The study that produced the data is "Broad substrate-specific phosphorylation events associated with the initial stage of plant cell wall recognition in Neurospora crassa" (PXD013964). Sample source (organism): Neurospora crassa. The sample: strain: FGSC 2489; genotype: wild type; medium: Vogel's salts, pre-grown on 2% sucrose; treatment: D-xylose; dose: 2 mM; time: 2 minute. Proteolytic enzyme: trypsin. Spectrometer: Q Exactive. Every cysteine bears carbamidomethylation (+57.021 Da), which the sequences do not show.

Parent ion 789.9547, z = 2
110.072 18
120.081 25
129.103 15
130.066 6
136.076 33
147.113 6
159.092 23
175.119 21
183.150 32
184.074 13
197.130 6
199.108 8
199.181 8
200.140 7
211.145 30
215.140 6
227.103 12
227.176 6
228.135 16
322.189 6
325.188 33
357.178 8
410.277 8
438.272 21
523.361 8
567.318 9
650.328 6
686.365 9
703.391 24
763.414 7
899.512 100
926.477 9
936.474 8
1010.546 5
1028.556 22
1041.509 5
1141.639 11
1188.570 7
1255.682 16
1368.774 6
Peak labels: 175.119: y1; 703.391: y6; 899.512: y8; 1028.556: y9; 1141.639: y10; 1255.682: y11; 1368.774: y12; 211.145: b2; 438.272: b4; 686.365: y6-NH3; 1010.546: y9-H2O; 183.150: a2; 410.277: a4; 197.130: int. PV; 199.108: int. EP-CO; 200.140: int. IN-CO; 227.103: int. EP; 228.135: int. IN; 325.188: int. PIN; 357.178: int. NLE; 567.318: int. PINLE; 120.081: imm(F)
Putative peptide: IPINLEPVPGFNLR (99%)
Modifications: none | Molecular formula: C74H119N19O19 | Precursor error: +1.2 ppm | Explained intensity: 69% | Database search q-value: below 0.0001 | Protein match: KH domain-containing protein (NCU01665, V5IQ47) | Organism: Neurospora crassa